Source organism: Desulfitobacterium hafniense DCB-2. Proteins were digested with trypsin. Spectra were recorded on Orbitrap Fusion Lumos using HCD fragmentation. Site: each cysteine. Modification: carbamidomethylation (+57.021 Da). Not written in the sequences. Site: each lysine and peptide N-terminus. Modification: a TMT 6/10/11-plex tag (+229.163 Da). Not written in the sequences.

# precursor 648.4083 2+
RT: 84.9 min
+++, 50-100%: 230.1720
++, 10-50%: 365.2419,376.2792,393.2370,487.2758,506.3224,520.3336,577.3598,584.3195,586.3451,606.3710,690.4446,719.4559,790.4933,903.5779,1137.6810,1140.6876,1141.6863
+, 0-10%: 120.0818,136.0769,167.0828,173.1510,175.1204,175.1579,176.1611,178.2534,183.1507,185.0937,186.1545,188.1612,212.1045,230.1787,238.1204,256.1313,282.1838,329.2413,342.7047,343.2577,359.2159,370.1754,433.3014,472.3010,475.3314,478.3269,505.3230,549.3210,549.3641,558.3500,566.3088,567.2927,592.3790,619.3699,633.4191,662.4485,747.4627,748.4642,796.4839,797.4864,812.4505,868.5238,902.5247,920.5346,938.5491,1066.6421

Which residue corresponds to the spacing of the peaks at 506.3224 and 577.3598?
The residue mass of alanine (A) is 71.0371, which matches the gap of 71.0374.

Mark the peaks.
136.0769: imm(Y); 230.1720: tag ion; 365.2419: a1; 376.2792: y1; 393.2370: b1; 478.3269: a2; 505.3230: y2; 506.3224: b2; 549.3641: a3; 577.3598: b3; 606.3710: y3; 662.4485: a4; 690.4446: b4; 719.4559: y4; 790.4933: y5; 902.5247: b6-H2O; 903.5779: y6; 920.5346: b6

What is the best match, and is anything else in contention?
#1 YLALTEK, 0.99

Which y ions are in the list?
y1, y2, y3, y4, y5 and y6.

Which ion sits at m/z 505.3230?
The peak at m/z 505.3230 is y2: the last 2 residues (EK), charge 1+.